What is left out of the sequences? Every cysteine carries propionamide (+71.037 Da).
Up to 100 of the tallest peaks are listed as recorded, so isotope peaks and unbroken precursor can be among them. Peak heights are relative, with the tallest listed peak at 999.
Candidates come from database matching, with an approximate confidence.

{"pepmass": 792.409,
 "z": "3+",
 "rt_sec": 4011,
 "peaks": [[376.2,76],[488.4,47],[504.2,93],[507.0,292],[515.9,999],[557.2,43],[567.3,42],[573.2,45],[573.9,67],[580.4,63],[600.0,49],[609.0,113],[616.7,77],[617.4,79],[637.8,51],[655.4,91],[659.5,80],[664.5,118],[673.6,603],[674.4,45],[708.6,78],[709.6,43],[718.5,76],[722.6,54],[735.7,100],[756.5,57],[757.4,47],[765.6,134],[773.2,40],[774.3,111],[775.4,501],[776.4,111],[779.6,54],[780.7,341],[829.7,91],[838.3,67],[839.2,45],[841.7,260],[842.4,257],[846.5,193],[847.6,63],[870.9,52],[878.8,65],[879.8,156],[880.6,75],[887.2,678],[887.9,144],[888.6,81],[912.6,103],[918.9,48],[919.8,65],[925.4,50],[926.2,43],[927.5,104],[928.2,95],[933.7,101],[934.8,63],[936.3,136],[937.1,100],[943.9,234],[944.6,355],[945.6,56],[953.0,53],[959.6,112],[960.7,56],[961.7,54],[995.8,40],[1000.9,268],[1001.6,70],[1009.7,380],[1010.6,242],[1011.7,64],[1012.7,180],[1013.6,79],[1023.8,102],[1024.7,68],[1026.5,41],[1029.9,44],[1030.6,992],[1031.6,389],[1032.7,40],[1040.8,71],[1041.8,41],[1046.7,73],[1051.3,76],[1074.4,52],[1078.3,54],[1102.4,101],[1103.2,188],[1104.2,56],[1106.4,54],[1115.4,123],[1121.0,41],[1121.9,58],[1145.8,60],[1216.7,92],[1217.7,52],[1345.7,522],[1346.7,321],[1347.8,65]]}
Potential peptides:
#1 STFFHLLLADAEPSAGTIQTQK [very strong]
Mods: none; Calculated monoisotopic mass: 2374.2169 Da; Matched intensity: 42%; Backbone bonds with an ion: 9 of 21; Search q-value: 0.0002; Observed mass: 2374.205 Da; Order taken from the database: S1-L8, A9-D10, E12-P13, S14-A15, I18-Q19, T20-Q21
Interpreted peaks:
y3	376.2
y5	617.4
y6	718.5
y7	775.4
y9	933.7
y11^2+	580.4
b8	959.6
b10	1145.8
b11	1216.7
b11^2+	609.0
b16^2+	829.7
b17^2+	879.8
b19^2+	1000.9
b21^2+	1115.4
b18-18^2+	927.5
b9^2+ or y10^2+	515.9
b12-18^2+ or y13-18^2+	664.5
b12^2+ or y13^2+	673.6
y15^2+ or b14^2+	765.6
y8 or b7	846.5
y10 or b9	1030.6
y13 or b12	1345.7
y7 iso1	776.4
y9 iso1	934.8
b8 iso1	960.7
b11 iso1	1217.7

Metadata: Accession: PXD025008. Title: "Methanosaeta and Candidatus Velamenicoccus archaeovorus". Experimental condition: run type: fraction series; organism: Methanosaeta and Candidatus Velamenicoccus archaeovorus (enrichment culture); material: cells; medium: methanogenic medium with limonene as carbon source; extract: 10 000 S pellet (10kS cells); fraction: gel slice 04. Digestion enzyme: trypsin. Precursors were fragmented using CID; instrument: LTQ Orbitrap Velos. MS2 resolution: low (0.5 m/z tolerance).